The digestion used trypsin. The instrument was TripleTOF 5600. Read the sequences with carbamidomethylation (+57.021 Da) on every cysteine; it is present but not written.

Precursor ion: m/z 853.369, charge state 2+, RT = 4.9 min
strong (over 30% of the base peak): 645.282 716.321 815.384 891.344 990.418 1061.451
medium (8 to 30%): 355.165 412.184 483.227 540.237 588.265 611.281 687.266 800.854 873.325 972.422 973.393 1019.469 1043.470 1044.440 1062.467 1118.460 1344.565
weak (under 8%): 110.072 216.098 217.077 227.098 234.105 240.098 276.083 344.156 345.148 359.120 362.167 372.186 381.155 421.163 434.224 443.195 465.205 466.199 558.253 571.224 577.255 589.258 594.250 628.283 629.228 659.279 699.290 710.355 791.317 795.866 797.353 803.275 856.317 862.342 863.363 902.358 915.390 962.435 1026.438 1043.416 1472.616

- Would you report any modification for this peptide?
  No, there is none to report.

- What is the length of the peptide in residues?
  Peptide length = 16 residues.

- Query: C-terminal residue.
  S, serine.

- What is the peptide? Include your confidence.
  AQDQDEGFVAGPEQQS
Estimated confidence: near certain, 99%

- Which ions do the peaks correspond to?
  234.105 (y2 +QS); 362.167 (y3 +Q); 588.265 (y5 +PE); 645.282 (y6 +G); 716.321 (y7 +A); 815.384 (y8 +V); 1019.469 (y10 +GF); 443.195 (b4); 687.266 (b6 +DE); 891.344 (b8 +GF); 990.418 (b9 +V); 1061.451 (b10 +A); 1118.460 (b11 +G); 1344.565 (b13 +PE); 1472.616 (b14 +Q); 216.098 (y2-H2O); 344.156 (y3-H2O); 699.290 (y7-NH3); 873.325 (b8-H2O); 972.422 (b9-H2O); 973.393 (b9-NH3); 1044.440 (b10-NH3); 359.120 (internal-DQD); 412.184 (internal-GPEQ)

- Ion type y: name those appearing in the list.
  y2, y3, y5, y6, y7, y8 and y10.

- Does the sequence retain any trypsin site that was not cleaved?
  Zero.